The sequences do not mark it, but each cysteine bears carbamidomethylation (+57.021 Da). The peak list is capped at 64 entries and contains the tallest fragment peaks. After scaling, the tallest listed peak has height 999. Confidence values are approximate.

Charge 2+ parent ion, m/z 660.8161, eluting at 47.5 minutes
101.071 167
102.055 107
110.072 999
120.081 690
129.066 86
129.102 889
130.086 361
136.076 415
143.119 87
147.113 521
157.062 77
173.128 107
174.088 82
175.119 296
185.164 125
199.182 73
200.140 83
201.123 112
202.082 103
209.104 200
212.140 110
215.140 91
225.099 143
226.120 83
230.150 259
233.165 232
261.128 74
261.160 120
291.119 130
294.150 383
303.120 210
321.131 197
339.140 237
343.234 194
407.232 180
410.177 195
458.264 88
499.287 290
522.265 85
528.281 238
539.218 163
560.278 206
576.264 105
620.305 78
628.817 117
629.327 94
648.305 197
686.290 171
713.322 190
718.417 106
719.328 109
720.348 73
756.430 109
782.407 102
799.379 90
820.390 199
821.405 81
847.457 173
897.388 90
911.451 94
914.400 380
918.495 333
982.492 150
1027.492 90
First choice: NSHAEFLDIM[+15.9949]K [0.99]
Formula: C57H89N15O19S
Precursor mass error: -0.3 ppm
Share of listed intensity explained: 70%
Backbone bonds with an ion: 9 of 10
From protein: Deoxyribonuclease TATDN1 (TATDN1, Q6P1N9)
Protein's organism: Homo sapiens
Precursor neutral mass: 1319.618 Da
Residues the ladder does not order: N1-S2
Identified fragments: 102.055 imm E, 110.072 imm H, 120.081 imm F, 129.102 y1-H2O+, 130.086 y1-NH3+, 147.113 y1+, 174.088 a2+, 202.082 b2+, 209.104 int HA, 225.099 int SH, 230.150 y2-CH4SO+, 233.165 int FL-CO, 261.128 int IM[+15.9949], 261.160 int FL, 294.150 y2+, 321.131 b3-H2O+, 339.140 b3+, 343.234 y3-CH4SO+, 407.232 y3+, 410.177 b4+, 458.264 y4-CH4SO+, 522.265 y4+, 528.281 y9-CH4SO++, 539.218 b5+, 560.278 y9++, 628.817 precursor-CH4SO++, 686.290 b6+, 718.417 y6-CH4SO+, 782.407 y6+, 799.379 b7+, 847.457 y7-CH4SO+, 897.388 b8-NH3+, 911.451 y7+, 914.400 b8+, 918.495 y8-CH4SO+, 982.492 y8+, 1027.492 b9+

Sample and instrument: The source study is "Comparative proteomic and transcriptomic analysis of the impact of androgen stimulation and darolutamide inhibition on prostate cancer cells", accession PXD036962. This one is from Homo sapiens. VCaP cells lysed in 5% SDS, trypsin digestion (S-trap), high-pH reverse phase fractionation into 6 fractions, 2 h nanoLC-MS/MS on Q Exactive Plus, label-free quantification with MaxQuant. Sample details: strain: VCaP; material: prostate cancer cell line. Proteins were proteolysed with trypsin. These are HCD spectra acquired on Q Exactive Plus.